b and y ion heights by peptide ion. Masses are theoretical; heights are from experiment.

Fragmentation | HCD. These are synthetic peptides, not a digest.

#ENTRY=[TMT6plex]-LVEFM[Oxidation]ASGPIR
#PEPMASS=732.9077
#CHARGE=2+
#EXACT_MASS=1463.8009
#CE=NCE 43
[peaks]
- 175.119[739] <y1>
- 288.203[70] <y2>
- 343.254[999] <b1>
- 385.256[100] <y3>
- 442.277[200] <y4>
- 442.323[390] <b2>
- 529.309[90] <y5>
- 571.365[549] <b3>
- 600.346[180] <y6>
- 718.434[300] <b4>
- 865.469[20] <b5>
- 1080.560[10] <b8>
END

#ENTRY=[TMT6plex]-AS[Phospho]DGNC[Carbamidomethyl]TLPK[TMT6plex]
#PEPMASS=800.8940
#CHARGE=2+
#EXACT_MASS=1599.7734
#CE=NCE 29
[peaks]
- 301.207[110] <b1>
- 376.276[130] <y1>
- 468.206[40] <b2>
- 473.328[999] <y2>
- 583.233[160] <b3>
- 586.413[60] <y3>
- 687.460[50] <y4>
- 754.297[50] <b5>
- 847.491[60] <y5>
- 914.328[20] <b6>
- 961.534[20] <y6>
- 1018.555[170] <y7>
- 1128.459[30] <b8>
- 1133.582[60] <y8>
END

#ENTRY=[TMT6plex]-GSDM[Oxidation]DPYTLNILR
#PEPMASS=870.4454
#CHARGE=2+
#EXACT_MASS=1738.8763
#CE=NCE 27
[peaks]
- 175.119[150] <y1>
- 287.192[40] <b1>
- 288.203[30] <y2>
- 374.224[40] <b2>
- 401.287[20] <y3>
- 489.251[420] <b3>
- 515.330[20] <y4>
- 628.414[40] <y5>
- 636.286[20] <b4>
- 727.353[30] <y12^2+>
- 729.462[20] <y6>
- 751.313[849] <b5>
- 989.578[999] <y8>
- 1011.429[30] <b7>
- 1104.605[10] <y9>
- 1112.477[20] <b8>
- 1225.561[10] <b9>
- 1251.640[80] <y10>
- 1339.604[20] <b10>
- 1565.772[20] <b12>
END

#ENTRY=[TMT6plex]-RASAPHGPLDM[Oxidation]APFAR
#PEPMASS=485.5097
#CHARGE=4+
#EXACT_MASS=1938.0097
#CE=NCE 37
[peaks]
- 175.119[200] <y1>
- 193.639[10] <b1^2+>
- 245.642[200] <y4^2+>
- 246.156[60] <y2>
- 272.674[20] <b3^2+>
- 283.835[210] <b6^3+>
- 302.842[290] <b7^3+>
- 308.192[130] <b4^2+>
- 335.193[120] <b8^3+>
- 356.719[380] <b5^2+>
- 372.887[80] <b9^3+>
- 386.271[10] <b1>
- 393.224[220] <y3>
- 411.230[979] <b10^3+>
- 425.248[500] <b6^2+>
- 453.759[999] <b7^2+>
- 460.241[80] <b11^3+>
- 490.277[979] <y4>
- 502.285[80] <b8^2+>
- 517.260[20] <y9^2+>
- 558.827[120] <b9^2+>
- 561.314[270] <y5>
- 615.378[150] <b4>
- 616.341[689] <b10^2+>
- 689.859[50] <b11^2+>
- 708.350[60] <y6>
- 712.430[50] <b5>
- 725.377[20] <b12^2+>
- 823.377[70] <y7>
- 849.489[60] <b6>
- 906.511[30] <b7>
- 936.461[20] <y8>
END

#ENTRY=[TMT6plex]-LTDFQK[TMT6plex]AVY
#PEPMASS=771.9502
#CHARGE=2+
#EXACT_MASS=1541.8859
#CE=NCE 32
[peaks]
- 343.254[187] <b1>
- 444.302[62] <b2>
- 559.329[500] <b3>
- 596.361[375] <b6^2+>
- 631.879[749] <b7^2+>
- 681.413[999] <b8^2+>
- 706.397[62] <b4>
- 709.445[125] <y4>
- 834.456[125] <b5>
- 837.503[62] <y5>
- 984.572[375] <y6>
- 1099.599[62] <y7>
- 1200.646[250] <y8>
END

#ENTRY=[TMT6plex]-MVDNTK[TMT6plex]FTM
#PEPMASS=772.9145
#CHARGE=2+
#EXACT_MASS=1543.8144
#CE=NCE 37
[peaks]
- 361.211[689] <b1>
- 460.279[280] <b2>
- 574.331[519] <b6^2+>
- 575.306[999] <b3>
- 647.865[310] <b7^2+>
- 689.349[370] <b4>
- 698.389[170] <b8^2+>
- 755.432[260] <y4>
- 790.397[260] <b5>
- 856.480[180] <y5>
- 970.523[589] <y6>
- 1085.550[350] <y7>
- 1184.618[350] <y8>
END

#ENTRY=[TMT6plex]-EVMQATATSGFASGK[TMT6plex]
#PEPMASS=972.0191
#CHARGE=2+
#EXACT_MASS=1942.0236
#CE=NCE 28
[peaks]
- 359.213[999] <b1>
- 433.297[500] <y2>
- 458.281[999] <b2>
- 520.329[999] <y3>
- 589.322[999] <b3>
- 591.366[500] <y4>
- 717.380[999] <b4>
- 788.417[999] <b5>
- 795.456[500] <y6>
- 882.488[500] <y7>
- 889.465[500] <b6>
- 960.502[500] <b7>
- 983.536[999] <y8>
- 1054.573[500] <y9>
- 1155.621[500] <y10>
- 1226.658[500] <y11>
END

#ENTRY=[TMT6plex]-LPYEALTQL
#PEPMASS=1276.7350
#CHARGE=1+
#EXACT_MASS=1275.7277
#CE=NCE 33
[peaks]
- 260.160[30] <y2>
- 343.254[999] <b1>
- 361.208[30] <y3>
- 440.307[80] <b2>
- 603.370[160] <b3>
- 674.372[30] <y6>
- 732.413[589] <b4>
- 803.450[659] <b5>
- 916.534[529] <b6>
- 934.488[150] <y8>
- 1017.582[270] <b7>
- 1145.640[130] <b8>
END

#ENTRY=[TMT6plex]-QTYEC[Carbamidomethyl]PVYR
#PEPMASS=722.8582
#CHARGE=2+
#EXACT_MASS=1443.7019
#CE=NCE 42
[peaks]
- 175.119[999] <y1>
- 338.182[200] <y2>
- 358.229[629] <b1>
- 437.251[20] <y3>
- 459.276[440] <b2>
- 534.303[310] <y4>
- 622.340[350] <b3>
- 694.334[350] <y5>
- 751.382[659] <b4>
- 823.377[60] <y6>
- 911.413[370] <b5>
- 986.440[80] <y7>
- 1008.466[20] <b6>
- 1087.488[110] <y8>
- 1107.534[30] <b7>
END

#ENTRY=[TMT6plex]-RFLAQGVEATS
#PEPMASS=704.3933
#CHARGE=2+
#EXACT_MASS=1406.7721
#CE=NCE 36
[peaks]
- 106.050[20] <y1>
- 207.098[160] <y2>
- 278.135[10] <y3>
- 386.271[30] <b1>
- 423.263[90] <b5^2+>
- 451.774[310] <b6^2+>
- 501.308[290] <b7^2+>
- 533.340[10] <b2>
- 565.830[999] <b8^2+>
- 601.348[310] <b9^2+>
- 646.424[30] <b3>
- 651.872[70] <b10^2+>
- 717.461[30] <b4>
- 845.519[30] <b5>
- 902.541[80] <b6>
- 1001.609[40] <b7>
- 1130.652[90] <b8>
- 1201.689[30] <b9>
END

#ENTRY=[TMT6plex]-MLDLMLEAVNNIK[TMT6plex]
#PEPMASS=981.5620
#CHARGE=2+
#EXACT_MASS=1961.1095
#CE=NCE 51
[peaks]
- 361.211[370] <b1>
- 376.276[120] <y1>
- 474.295[120] <b2>
- 489.360[30] <y2>
- 589.322[999] <b3>
- 702.406[250] <b4>
- 833.446[150] <b5>
- 946.530[30] <b6>
- 1075.573[20] <b7>
END

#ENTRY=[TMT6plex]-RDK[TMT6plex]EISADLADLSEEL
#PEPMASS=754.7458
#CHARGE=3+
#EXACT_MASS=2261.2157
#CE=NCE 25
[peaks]
- 132.102[259] <y1>
- 251.153[37] <b2^2+>
- 261.145[296] <y2>
- 390.187[74] <y3>
- 477.219[111] <y4>
- 494.303[74] <b4^2+>
- 501.298[37] <b2>
- 550.845[37] <b5^2+>
- 590.303[74] <y5>
- 687.393[851] <b8^2+>
- 743.935[111] <b9^2+>
- 779.454[296] <b10^2+>
- 836.967[999] <b11^2+>
- 889.451[74] <y8>
- 893.509[703] <b12^2+>
- 937.025[370] <b13^2+>
- 1001.547[925] <b14^2+>
- 1066.068[333] <b15^2+>
END

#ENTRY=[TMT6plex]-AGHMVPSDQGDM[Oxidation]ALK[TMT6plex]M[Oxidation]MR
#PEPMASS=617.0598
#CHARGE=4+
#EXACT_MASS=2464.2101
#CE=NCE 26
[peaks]
- 248.147[65] <b3^2+>
- 313.668[545] <b4^2+>
- 363.202[584] <b5^2+>
- 455.244[13] <b7^2+>
- 495.288[182] <b3>
- 512.758[13] <b8^2+>
- 571.308[52] <y7^2+>
- 580.948[999] <y13^3+>
- 613.970[52] <y14^3+>
- 626.328[130] <b4>
- 657.333[39] <y9^2+>
- 662.811[26] <b11^2+>
- 721.362[39] <y10^2+>
- 725.397[337] <b5>
- 778.875[52] <y11^2+>
- 822.391[78] <y12^2+>
- 870.918[856] <y13^2+>
- 920.452[26] <y14^2+>
END